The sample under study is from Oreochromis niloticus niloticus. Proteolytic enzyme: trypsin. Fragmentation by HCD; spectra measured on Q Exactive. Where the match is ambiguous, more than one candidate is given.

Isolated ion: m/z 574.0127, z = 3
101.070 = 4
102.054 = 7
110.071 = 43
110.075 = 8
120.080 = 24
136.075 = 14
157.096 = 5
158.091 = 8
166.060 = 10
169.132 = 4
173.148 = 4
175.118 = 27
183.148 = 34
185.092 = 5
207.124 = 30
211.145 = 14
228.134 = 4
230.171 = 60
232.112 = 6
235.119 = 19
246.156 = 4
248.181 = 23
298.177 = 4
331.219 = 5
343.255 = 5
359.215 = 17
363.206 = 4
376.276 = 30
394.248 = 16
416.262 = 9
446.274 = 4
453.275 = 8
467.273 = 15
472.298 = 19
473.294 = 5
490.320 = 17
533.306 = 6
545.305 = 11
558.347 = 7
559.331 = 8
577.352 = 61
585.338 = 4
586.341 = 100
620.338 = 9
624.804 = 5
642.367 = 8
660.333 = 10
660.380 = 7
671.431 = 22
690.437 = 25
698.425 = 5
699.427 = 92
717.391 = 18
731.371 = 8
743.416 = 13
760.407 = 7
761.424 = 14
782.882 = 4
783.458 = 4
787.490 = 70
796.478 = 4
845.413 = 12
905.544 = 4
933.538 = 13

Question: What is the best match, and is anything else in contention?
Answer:
#1 [+229.1629]-ELNIPHPLSNK[+229.1629] (99%)

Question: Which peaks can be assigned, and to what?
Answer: 586.341 [b_3]; 699.427 [b_4]; 787.490 [y_5]; 577.352 [y_3]; 230.171 [whole tag]; 110.071 [immonium H]; 183.148 [int. IP-CO]; 207.124 [int. PH-CO]; 376.276 [y_1]; 690.437 [y_4]; 671.431 [a_4]; 472.298 [b_2]; 235.119 [int. PH]; 359.215 [b_1]; 490.320 [y_2]; 394.248 [y_5++]; 467.273 [b_6++]; 211.145 [int. IP]; 933.538 [b_6]; 102.054 [immonium E]; 558.347 [a_3]; 331.219 [a_1]; 473.294 [y_2-NH3]; 796.478 [b_5]; 905.544 [a_6]; 228.134 [int. LN]; 298.177 [int. PLS]